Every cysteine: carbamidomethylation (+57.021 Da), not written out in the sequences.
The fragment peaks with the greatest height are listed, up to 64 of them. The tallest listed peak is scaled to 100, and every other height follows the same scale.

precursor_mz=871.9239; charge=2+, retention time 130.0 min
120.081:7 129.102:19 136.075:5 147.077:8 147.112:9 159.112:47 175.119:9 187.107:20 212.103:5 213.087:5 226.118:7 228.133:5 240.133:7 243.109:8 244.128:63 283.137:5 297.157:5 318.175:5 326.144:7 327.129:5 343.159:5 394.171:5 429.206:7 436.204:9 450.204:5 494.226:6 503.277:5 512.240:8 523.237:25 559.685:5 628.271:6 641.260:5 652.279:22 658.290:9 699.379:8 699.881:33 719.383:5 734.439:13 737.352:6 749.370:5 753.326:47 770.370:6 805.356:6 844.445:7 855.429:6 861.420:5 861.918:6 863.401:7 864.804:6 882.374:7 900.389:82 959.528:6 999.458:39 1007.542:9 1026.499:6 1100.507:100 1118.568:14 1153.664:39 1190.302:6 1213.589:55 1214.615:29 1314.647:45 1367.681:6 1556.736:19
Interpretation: SVGGQTLTVFTESSSDK
Chance of being right: 0.99
Modified residues: none
Formula: C73H119N19O30
Theoretical neutral mass: 1741.8370 Da
Matched intensity: 66%
Backbone bonds with an ion: 12 of 16
Protein: General transcription factor IIF subunit 2 (GTF2F2, P13984)
Location: 87-103
Protein's organism: Homo sapiens
Observed mass: 1741.833 Da
Stretches of unproven order: S1-V2, G4-Q5, S14-D16
Annotated peaks:
120.081 7 imm. F
129.102 19 y1-H2O
136.075 5 none
147.077 8 none
147.112 9 y1
159.112 47 a2
175.119 9 none
187.107 20 b2
212.103 5 none
213.087 5 none
226.118 7 b3-H2O
228.133 5 none
240.133 7 none
243.109 8 int(GGQ)
244.128 63 b3
283.137 5 b4-H2O
297.157 5 none
318.175 5 none
326.144 7 none
327.129 5 none
343.159 5 none
394.171 5 none
429.206 7 b5
436.204 9 y4
450.204 5 none
494.226 6 none
503.277 5 none
512.240 8 b6-H2O
523.237 25 y5
559.685 5 none
628.271 6 none
641.260 5 none
652.279 22 y6
658.290 9 none
699.379 8 none
699.881 33 none
719.383 5 none
734.439 13 none
737.352 6 none
749.370 5 none
753.326 47 y7
770.370 6 y15-NH3++
805.356 6 none
844.445 7 none
855.429 6 none
861.420 5 none
861.918 6 none
863.401 7 parent-NH3++
864.804 6 none
882.374 7 y8-H2O
900.389 82 y8
959.528 6 none
999.458 39 y9
1007.542 9 none
1026.499 6 none
1100.507 100 y10
1118.568 14 none
1153.664 39 none
1190.302 6 none
1213.589 55 y11
1214.615 29 none
1314.647 45 y12
1367.681 6 none
1556.736 19 y15

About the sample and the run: The sample analysed here came from Homo sapiens. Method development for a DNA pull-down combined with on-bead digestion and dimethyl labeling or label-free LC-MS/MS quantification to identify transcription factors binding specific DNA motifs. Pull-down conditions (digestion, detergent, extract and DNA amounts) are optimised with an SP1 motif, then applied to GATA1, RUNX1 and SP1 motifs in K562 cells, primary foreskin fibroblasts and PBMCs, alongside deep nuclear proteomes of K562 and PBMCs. Recorded for this sample: strain: K562; treatment: none (nuclear proteome); extract: nuclear extract, FASP digest; method: label-free, SAX fractionation; fraction: SAX pH 8. Fragmentation | HCD.